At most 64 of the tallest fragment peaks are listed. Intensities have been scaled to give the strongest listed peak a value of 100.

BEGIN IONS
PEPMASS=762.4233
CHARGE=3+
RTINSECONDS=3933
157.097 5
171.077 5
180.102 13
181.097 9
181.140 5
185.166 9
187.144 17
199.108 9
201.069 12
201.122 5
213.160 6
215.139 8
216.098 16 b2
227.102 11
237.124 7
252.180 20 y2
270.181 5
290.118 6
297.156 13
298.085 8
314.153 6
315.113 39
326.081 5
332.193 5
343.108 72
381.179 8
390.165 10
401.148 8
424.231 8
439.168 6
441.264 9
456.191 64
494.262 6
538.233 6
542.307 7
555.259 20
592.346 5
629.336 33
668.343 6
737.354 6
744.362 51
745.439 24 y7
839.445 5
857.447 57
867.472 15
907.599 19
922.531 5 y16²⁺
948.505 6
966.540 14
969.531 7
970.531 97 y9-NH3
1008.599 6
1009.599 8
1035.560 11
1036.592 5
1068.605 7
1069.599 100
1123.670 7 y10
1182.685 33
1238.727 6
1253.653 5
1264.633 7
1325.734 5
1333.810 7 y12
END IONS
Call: TNPEYIYAPLK[Label:13C(6)15N(2)]EIPPADIPK[Label:13C(6)15N(2)] (very low)

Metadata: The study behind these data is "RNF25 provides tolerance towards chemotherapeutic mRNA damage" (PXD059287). Source species: Homo sapiens. Conditions of this sample: strain: HAP1; material: cells; dose: 5 µM; time: 4 hours; extract: diGly (ubiquitin remnant) peptide enrichment. The protease here was trypsin. Instrument: Q Exactive Plus, HCD.